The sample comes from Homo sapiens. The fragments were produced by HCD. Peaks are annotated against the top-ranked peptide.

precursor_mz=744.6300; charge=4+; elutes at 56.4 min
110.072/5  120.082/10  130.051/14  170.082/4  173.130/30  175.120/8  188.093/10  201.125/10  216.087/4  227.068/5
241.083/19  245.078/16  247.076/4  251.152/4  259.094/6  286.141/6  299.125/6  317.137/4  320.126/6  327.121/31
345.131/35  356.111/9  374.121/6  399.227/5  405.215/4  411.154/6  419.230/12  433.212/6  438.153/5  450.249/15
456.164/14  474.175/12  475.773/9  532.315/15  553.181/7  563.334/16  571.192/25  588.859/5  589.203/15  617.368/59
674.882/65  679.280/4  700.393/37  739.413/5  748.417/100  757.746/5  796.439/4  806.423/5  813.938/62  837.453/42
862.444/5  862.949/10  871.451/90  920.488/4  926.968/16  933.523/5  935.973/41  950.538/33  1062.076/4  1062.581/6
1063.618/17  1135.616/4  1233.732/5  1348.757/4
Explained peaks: y1+ +R at 175.120; y3+ +FQ at 450.249; y4+ +L at 563.334; y5+ +H at 700.393; y6+ +H at 837.453; y6++ at 419.230; y7+ +L at 950.538; y7++ at 475.773; y8+ +I at 1063.618; y8++ at 532.315; y9++ +L at 588.859; y10+ +G at 1233.732; y10++ at 617.368; y11+ +D at 1348.757; y11++ at 674.882; y12++ +F at 748.417; y13++ +M at 813.938; y14++ +D at 871.451; y15++ +E at 935.973; y12-H2O++ at 739.413; y14-H2O++ at 862.444; y15-H2O++ at 926.968; SL-CO internal at 173.130; SL internal at 201.125; ED-H2O internal at 227.068; EE-H2O internal at 241.083; ED internal at 245.078; DM internal at 247.076; HI internal at 251.152; EE internal at 259.094; DGL internal at 286.141; FDG internal at 320.126; EED-H2O internal at 356.111; EED internal at 374.121; DGLI internal at 399.227; FDGL internal at 433.212; imm(H) at 110.072; imm(F) at 120.082; y14-H2O++ iso1 at 862.949
Peptide call: [+42.0106]-EHIVVRSLEEDMFDGLILHHLFQR (high)
Modifications: acetylation on the N-terminus
Formula: C134H207N37O38S
Mass error: -7.2 ppm
Protein match: Gamma-parvin (PARVG, Q9HBI0)
Position in protein: 61-84
Neutral mass: 2974.491 Da
Stretches of unproven order: E1-E9, F22-Q23